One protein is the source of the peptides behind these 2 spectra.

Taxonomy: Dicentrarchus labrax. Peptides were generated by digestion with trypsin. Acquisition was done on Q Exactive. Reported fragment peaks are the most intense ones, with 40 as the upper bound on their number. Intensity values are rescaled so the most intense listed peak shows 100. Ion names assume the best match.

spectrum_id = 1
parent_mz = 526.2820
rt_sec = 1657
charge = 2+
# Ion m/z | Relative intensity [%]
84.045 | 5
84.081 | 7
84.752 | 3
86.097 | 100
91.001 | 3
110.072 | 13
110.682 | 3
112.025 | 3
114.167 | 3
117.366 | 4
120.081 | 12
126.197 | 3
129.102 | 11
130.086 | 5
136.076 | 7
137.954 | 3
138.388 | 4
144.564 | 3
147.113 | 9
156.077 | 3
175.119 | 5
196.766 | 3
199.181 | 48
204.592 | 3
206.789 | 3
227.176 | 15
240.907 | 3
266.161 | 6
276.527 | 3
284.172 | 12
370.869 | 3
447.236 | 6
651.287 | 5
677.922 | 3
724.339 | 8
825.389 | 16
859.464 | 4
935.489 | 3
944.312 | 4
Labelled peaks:
| m/z | ion |
|---|---|
| 147.113 | y1 +K |
| 284.172 | y2 +H |
| 447.236 | y3 +Y |
| 724.339 | y6 +GGY |
| 825.389 | y7 +T |
| 227.176 | b2 +LL |
| 129.102 | y1-H2O |
| 130.086 | y1-NH3 |
| 266.161 | y2-H2O |
| 199.181 | a2 |
| 84.081 | immonium K-NH3 |
| 86.097 | immonium L/I |
| 110.072 | immonium H |
| 136.076 | immonium Y |
Interpretation: LLTGGYYHK, 99%

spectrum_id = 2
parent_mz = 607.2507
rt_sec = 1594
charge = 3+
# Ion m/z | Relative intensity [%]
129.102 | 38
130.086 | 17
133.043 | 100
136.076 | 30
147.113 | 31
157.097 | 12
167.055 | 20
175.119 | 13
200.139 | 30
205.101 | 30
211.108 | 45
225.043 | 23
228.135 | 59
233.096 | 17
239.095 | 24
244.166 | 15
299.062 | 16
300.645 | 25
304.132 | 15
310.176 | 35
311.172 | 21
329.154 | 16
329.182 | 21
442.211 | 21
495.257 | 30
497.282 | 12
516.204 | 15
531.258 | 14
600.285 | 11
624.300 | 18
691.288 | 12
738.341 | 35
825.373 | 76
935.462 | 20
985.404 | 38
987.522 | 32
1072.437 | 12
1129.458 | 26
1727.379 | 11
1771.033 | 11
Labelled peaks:
| m/z | ion |
|---|---|
| 147.113 | y1 +K |
| 310.176 | y2 +Y |
| 495.257 | y4 +NA |
| 624.300 | y5 +E |
| 738.341 | y6 +N |
| 825.373 | y7 +S |
| 985.404 | y8 +C[Carbamidomethyl] |
| 1072.437 | y9 +S |
| 1129.458 | y10 +G |
| 228.135 | b2 +VQ |
| 329.182 | b3 +T |
| 531.258 | b5 +MA |
| 691.288 | b6 +C[Carbamidomethyl] |
| 129.102 | y1-H2O |
| 130.086 | y1-NH3 |
| 211.108 | b2-NH3 |
| 311.172 | b3-H2O |
| 442.211 | b4-H2O |
| 200.139 | a2 |
| 205.101 | internal TM-CO |
| 233.096 | internal TM |
| 304.132 | internal TMA |
| 133.043 | immonium C(cam) |
| 136.076 | immonium Y |
Interpretation: VQTMAC[Carbamidomethyl]GSC[Carbamidomethyl]SNENAYK, 99%

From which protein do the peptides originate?
4-aminobutyrate aminotransferase, mitochondrial (abat, A0A8C4DWV3).

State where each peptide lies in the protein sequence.
VQTMACGSCSNENAYK (165-180), LLTGGYYHK (366-374).

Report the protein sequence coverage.
They cover 25 of 507 residues (5%).